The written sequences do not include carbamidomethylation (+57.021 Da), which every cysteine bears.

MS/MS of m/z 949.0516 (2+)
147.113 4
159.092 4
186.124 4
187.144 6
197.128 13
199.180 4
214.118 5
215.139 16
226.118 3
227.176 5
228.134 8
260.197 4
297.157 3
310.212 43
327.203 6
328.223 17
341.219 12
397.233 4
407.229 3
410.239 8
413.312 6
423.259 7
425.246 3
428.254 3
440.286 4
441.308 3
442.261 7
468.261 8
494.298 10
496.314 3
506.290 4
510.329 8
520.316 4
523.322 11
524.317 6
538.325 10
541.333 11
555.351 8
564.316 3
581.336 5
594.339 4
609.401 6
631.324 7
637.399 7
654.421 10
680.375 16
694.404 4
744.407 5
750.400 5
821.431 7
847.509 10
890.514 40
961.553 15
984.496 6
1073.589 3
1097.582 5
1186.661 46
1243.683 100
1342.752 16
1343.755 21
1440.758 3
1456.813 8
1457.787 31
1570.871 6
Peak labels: 147.113 = y1 | 159.092 = imm(W) | 186.124 = internal NV-CO | 187.144 = a2 | 197.128 = b2-H2O | 199.180 = internal LL-CO | 214.118 = internal NV | 215.139 = b2 | 226.118 = internal PQ | 227.176 = internal LL | 228.134 = internal LN | 260.197 = y2 | 297.157 = internal PQA | 310.212 = b3-H2O | 327.203 = internal LNV | 328.223 = b3 | 341.219 = internal LLN | 410.239 = internal QAPI | 413.312 = a4 | 423.259 = y3 | 440.286 = internal LLNV | 441.308 = b4 | 468.261 = internal APIW | 494.298 = y4 | 538.325 = b5-NH3 | 555.351 = b5 | 631.324 = internal PIWAY | 654.421 = b6 | 680.375 = y5 | 744.407 = internal PIWAYL | 890.514 = y7 | 961.553 = y8 | 1186.661 = y10 | 1243.683 = y11 | 1342.752 = y12 | 1343.755 = y12 isotope
Peptide call: ITLLNVGPQAPIWAYLK (99%)
Backbone bonds with an ion: 13 of 16; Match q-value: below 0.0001; Source protein: F-box domain-containing protein (SMACR_01761, A0A8S9A2V6); Residues: 736-752; Organism: Sordaria macrospora

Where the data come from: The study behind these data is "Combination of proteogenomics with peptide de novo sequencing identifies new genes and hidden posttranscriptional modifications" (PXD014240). The sample analysed here came from Sordaria macrospora. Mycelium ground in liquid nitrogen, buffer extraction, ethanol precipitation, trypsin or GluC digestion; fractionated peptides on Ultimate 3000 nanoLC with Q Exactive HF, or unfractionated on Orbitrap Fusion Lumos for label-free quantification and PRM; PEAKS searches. The sample: strain: R19027 (wild type); genotype: wild type; genome: PRJNA391581; material: mycelium; time: 7 days; medium: BMM liquid medium; method: trypsin digestion, pH 8. Cleaved with trypsin.